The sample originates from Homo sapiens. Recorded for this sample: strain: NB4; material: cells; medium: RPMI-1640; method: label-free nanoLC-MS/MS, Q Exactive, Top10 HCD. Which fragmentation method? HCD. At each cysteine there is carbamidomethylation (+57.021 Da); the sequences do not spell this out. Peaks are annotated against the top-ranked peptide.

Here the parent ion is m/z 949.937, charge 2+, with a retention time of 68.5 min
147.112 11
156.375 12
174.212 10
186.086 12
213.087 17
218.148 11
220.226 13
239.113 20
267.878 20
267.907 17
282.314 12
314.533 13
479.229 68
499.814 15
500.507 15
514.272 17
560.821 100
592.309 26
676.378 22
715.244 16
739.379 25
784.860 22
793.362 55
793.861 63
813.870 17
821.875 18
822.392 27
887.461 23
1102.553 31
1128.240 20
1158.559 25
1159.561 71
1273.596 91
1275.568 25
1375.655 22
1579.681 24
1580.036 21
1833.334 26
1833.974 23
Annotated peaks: 147.112 -> y1 | 186.086 -> b2 | 218.148 -> y2 | 239.113 -> b3-H2O | 479.229 -> y4 | 592.309 -> y5 | 739.379 -> y6 | 784.860 -> y14-NH3 2+ | 793.362 -> y14 2+ | 793.861 -> y14 2+ isotope | 821.875 -> y15 2+ | 1158.559 -> y10 | 1273.596 -> y11
Peptide: ANAGPNTN[+0.9840]GSQFFICTAK (0.98)
PTMs: deamidation on N8; Molecular formula: C81H123N23O28S; Calculated monoisotopic mass: 1897.8629 Da; Explained intensity: 41%; Bonds covered: 10 of 17; Observed mass: 1897.859 Da; Residues whose order the peaks leave open: A1-N2, P5-T7, G9-F12, C15-T16